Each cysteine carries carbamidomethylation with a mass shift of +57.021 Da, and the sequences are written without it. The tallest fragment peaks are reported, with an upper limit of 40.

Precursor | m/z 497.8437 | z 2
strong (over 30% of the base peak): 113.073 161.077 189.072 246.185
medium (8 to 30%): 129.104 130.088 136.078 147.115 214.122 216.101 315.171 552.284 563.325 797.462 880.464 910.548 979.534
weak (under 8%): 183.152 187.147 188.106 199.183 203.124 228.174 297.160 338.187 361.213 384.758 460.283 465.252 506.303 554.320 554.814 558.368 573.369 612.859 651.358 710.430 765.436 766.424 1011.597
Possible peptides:
- LIPIVVVNK - 0.90
Modifications: none
Elemental formula: C48H87N11O11
Error: +14.3 ppm
From protein: Large ribosomal subunit assembly factor BipA (typA, A0A2R8A0V0)
Neutral mass: 993.673 Da
What each peak is:
y1	147.115
y5	558.368
y7++	384.758
y1-NH3	130.088
a2	199.183

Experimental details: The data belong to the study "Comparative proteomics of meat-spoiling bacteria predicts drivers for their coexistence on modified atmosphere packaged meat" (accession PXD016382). The sample: material: bacterial cells; medium: meat simulation medium; time: exponential growth phase. Digestion protease: trypsin. Peptides were fragmented with HCD and the spectra were recorded on Q Exactive HF-X.